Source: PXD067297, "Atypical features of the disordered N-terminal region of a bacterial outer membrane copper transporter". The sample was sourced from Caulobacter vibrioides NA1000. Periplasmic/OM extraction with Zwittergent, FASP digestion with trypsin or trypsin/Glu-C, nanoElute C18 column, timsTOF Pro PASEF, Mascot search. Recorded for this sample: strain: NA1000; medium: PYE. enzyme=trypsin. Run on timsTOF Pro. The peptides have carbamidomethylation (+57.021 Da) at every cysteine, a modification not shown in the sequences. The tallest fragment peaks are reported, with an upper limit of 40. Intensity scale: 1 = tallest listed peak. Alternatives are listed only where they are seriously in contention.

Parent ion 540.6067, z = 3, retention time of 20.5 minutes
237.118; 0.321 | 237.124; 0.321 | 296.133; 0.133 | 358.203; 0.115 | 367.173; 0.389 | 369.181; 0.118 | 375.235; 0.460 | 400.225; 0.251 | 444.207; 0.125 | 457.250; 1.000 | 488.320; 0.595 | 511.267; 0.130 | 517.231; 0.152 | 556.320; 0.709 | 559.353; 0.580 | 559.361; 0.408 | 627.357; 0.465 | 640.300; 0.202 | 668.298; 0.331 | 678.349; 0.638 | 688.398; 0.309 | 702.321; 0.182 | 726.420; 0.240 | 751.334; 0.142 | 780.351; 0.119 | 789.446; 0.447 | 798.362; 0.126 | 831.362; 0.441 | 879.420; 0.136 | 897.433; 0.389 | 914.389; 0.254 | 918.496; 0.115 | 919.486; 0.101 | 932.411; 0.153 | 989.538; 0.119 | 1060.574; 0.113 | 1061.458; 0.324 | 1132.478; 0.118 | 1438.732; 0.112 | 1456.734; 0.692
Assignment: YTTGHAAETEALVTR 0.99
Modified residues: none; Elemental formula: C69H110N20O25; Error: +2.0 ppm; Share of listed intensity explained: 55%; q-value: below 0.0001; Protein: Methyl-accepting chemotaxis protein (CCNA_00348, A0A0H3C535); Protein positions: 164-178; Neutral mass: 1618.798 Da; Residues the ladder does not order: T3-H5, V13-R15
Fragment assignments:
a2+	237.124
int. TGH	296.133
y3-NH3+	358.203
int. TGHA	367.173
y3+	375.235
y4+	488.320
y5+	559.353
y13++	678.349
y6+	688.398
b7+	702.321
y7+	789.446
b8+	831.362
b9-H2O+	914.389
y8+	918.496
b9+	932.411
y9+	989.538
y10+	1060.574
b10+	1061.458
b11+	1132.478
y14-H2O+	1438.732
y14+	1456.734